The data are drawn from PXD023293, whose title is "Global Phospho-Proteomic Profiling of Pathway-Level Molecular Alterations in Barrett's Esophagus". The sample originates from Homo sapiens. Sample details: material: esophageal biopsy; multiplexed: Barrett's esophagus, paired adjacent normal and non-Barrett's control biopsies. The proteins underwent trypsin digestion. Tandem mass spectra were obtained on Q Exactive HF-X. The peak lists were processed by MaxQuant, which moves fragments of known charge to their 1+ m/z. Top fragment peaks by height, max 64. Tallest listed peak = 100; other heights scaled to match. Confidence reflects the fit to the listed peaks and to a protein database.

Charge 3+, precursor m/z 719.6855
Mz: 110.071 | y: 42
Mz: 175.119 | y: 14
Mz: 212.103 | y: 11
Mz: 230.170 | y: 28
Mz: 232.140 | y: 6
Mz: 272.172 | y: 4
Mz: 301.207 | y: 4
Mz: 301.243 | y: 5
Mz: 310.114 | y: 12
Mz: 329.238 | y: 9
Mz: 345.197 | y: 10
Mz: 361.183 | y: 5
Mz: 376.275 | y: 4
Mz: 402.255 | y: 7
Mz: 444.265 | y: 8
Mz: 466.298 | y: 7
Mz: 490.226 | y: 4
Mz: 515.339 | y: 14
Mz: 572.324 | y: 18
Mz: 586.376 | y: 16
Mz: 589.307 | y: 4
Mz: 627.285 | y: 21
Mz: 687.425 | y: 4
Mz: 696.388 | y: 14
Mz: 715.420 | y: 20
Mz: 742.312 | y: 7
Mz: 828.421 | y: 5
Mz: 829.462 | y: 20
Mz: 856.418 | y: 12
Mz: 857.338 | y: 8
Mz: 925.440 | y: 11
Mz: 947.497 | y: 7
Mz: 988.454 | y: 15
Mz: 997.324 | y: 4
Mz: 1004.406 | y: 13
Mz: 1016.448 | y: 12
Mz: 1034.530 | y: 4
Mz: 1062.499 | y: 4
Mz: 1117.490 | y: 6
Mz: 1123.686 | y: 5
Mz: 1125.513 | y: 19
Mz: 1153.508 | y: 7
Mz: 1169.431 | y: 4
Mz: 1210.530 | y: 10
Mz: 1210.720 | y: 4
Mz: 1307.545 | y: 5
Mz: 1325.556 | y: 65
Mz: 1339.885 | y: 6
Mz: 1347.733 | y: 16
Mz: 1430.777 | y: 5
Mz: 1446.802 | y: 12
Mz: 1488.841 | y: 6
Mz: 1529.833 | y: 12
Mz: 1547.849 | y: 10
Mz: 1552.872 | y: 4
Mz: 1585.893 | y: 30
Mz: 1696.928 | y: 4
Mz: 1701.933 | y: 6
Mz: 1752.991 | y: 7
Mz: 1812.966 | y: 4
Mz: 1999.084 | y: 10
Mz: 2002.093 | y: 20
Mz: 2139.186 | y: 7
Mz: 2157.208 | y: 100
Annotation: 110.071 immonium H, 175.119 y1, 230.170 tag ion, 232.140 y2, 301.207 b1, 361.183 y3, 402.255 b2, 490.226 y4, 515.339 b3, 586.376 b4, 627.285 y5, 687.425 a5, 715.420 b5, 742.312 y6, 829.462 b6, 857.338 y7, 1004.406 y8, 1117.490 y9
Assignment: (+229.16)-ATLAENPNLFDDHEEGR
Certainty: 0.99
Formula: C89[13C]4H142N25[15N]O33; Error: +0.4 ppm; Matched intensity: 30%; Cleavages seen: 15 of 16; Protein match: Proline-rich protein 15-like protein (PRR15L, Q9BU68); Protein positions: 84-100; Protein's organism: Homo sapiens; Observed mass: 2156.035 Da